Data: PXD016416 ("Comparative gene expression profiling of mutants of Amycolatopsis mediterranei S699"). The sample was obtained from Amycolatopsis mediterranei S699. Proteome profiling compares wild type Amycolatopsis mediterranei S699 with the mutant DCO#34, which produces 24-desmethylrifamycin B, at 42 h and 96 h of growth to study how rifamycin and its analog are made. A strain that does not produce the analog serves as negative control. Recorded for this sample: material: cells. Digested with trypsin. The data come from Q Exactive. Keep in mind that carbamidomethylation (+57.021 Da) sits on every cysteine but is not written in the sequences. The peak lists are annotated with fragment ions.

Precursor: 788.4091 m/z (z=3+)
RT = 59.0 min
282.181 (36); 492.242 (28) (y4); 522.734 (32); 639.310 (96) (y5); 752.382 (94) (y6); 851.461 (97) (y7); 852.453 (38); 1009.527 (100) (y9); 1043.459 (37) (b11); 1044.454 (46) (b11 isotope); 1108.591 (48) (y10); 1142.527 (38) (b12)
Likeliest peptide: VAGEVNDDTAAVLVSAVLFETSR
Reliability: fairly high, 90%
Modified residues: none | Molecular formula: C102H167N27O37 | Theoretical neutral mass: 2362.2016 Da | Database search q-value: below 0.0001 | Protein: Kynureninase (RAM_35725, A0A9R0P3I3) | Taxon: Amycolatopsis mediterranei | Residues whose order the peaks leave open: V1-A11, S15-A16, E20-R23